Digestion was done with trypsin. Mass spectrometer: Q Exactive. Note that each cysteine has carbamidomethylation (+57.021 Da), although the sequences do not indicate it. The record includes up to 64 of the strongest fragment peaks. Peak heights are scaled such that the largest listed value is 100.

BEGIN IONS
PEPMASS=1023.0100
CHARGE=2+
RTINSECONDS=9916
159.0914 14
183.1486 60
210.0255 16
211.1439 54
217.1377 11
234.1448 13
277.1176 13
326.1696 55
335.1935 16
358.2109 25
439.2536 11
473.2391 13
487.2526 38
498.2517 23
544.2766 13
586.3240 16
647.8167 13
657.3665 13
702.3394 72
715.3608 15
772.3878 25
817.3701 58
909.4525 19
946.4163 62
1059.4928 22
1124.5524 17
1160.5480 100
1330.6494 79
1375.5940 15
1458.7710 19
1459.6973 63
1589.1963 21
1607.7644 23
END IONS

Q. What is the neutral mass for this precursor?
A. Result 2044.005 Da; calc: (m/z − 1.00728) × 2.

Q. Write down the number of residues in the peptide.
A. 18 residues long.

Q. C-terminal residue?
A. Lysine, written K.

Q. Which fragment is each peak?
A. 234.14 is y2+, 335.19 is y3+, 498.25 is y4+, 702.34 is y6+, 817.37 is y7+, 946.42 is y8+, 1059.49 is y9+, 1160.55 is y10+, 1330.65 is y12+, 1459.70 is y13+, 326.17 is b3+, 439.25 is b4+, 586.32 is b5+, 715.36 is b6+, 772.39 is b7+, 183.15 is int PL-CO, 211.14 is int PL, 277.12 is int FE, 358.21 is int PLF, 473.24 is int DPLF, 487.25 is int PLFE, 544.28 is int PLFEG

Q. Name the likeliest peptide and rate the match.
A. {"IDPLFEGLTIEN[Deamidated]GFYTSK": "95%"}

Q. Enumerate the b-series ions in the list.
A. b3, b4, b5, b6 and b7.